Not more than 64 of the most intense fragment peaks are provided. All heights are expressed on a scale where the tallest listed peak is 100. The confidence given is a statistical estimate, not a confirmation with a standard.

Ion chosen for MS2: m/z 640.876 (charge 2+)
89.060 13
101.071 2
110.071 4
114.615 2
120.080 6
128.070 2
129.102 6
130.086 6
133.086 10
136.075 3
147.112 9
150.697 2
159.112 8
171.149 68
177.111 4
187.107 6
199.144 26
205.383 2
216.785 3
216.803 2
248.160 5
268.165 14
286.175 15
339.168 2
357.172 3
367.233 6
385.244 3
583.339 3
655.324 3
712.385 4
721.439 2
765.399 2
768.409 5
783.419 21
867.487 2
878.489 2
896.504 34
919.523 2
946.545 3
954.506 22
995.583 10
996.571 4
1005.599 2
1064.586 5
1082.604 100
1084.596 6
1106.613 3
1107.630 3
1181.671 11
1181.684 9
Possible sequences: none found
Measured neutral mass: 1279.737 Da

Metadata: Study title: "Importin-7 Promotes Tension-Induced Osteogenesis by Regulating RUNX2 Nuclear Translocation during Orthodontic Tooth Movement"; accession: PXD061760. Sampled organism(s): Rattus norvegicus. The study asks how the nuclear transport receptor importin-7 (IPO7) promotes tension-induced osteogenesis during orthodontic tooth movement. Rat bone marrow mesenchymal stem cells (BMSCs) under cyclic tensile strain were lysed, IPO7 was immunoprecipitated with an IgG control, and the co-precipitated proteins were identified by LC-MS/MS. Peptides were generated by digestion with trypsin. MS/MS acquired on Q Exactive. Fragment peaks have been charge-reduced to 1+ wherever their charge could be determined.